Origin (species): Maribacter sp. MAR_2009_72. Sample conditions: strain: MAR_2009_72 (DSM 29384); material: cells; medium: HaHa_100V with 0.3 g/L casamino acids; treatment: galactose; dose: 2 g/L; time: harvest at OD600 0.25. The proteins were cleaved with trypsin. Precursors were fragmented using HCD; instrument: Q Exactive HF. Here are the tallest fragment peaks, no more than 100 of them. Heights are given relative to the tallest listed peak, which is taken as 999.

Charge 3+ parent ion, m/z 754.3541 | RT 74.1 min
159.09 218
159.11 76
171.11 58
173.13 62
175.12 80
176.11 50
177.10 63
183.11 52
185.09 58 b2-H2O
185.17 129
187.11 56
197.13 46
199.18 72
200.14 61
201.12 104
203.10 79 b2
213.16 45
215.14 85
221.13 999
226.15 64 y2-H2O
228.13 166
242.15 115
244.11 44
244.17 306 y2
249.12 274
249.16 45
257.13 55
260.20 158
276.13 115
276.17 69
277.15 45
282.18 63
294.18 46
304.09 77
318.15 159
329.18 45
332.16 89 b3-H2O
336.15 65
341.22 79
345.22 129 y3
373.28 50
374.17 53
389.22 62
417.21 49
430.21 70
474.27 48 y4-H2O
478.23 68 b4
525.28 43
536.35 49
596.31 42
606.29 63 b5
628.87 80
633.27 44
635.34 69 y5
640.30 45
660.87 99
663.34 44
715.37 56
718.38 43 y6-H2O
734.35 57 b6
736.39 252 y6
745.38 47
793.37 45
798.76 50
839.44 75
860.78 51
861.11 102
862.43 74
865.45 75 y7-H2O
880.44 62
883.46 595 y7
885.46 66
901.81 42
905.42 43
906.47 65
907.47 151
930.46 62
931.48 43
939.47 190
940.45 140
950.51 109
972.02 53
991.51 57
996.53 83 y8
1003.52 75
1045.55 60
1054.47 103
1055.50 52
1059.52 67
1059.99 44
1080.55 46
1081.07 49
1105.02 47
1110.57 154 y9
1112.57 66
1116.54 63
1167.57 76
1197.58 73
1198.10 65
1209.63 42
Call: TTFQQQGMDNNIFTE(+14.02)FTPK (prob. 90%)
Formula: C100H149N25O33S
Theoretical neutral mass: 2260.0470 Da
Cleavages seen: 11 of 18
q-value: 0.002
Residues whose order the peaks leave open: F3-Q4, G7-N10, E15-F16, P18-K19